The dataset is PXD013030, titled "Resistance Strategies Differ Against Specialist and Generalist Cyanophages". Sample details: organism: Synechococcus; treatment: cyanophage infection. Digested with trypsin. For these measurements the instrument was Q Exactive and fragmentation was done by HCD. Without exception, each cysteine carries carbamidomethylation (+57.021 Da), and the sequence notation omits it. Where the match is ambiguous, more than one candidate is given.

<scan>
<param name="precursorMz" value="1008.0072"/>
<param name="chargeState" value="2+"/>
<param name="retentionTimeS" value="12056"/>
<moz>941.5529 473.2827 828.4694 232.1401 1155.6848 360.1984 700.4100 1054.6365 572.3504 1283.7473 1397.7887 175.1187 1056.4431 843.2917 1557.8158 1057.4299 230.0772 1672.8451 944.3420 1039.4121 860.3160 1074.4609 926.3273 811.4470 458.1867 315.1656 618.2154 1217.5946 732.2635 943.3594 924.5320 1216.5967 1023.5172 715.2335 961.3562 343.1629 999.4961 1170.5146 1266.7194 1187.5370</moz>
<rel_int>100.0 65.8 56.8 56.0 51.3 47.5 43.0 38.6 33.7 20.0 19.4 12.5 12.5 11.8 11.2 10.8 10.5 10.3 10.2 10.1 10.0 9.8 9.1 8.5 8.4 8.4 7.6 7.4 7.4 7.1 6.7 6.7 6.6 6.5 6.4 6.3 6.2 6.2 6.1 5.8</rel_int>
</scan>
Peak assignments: 175.1187 y1, 232.1401 y2, 360.1984 y3, 473.2827 y4, 572.3504 y5, 700.4100 y6, 828.4694 y7, 941.5529 y8, 1054.6365 y9, 1155.6848 y10, 1283.7473 y11, 1397.7887 y12, 1557.8158 y13, 1672.8451 y14, 230.0772 b3, 343.1629 b4, 458.1867 b5, 618.2154 b6, 732.2635 b7, 860.3160 b8, 1074.4609 b10, 1187.5370 b11, 811.4470 y7-NH3, 924.5320 y8-NH3, 1266.7194 y11-NH3, 715.2335 b7-NH3, 843.2917 b8-NH3, 943.3594 b9-H2O, 944.3420 b9-NH3, 1056.4431 b10-H2O, 1057.4299 b10-NH3, 1170.5146 b11-NH3, 315.1656 a4, 999.4961 prec-NH3++
Sequence: GGDLDCNQTILQQVLQGR [very strong]
Chemical formula: C82H139N27O30S; Calculated monoisotopic mass: 2013.9902 Da; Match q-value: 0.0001; Neutral mass: 2014.000 Da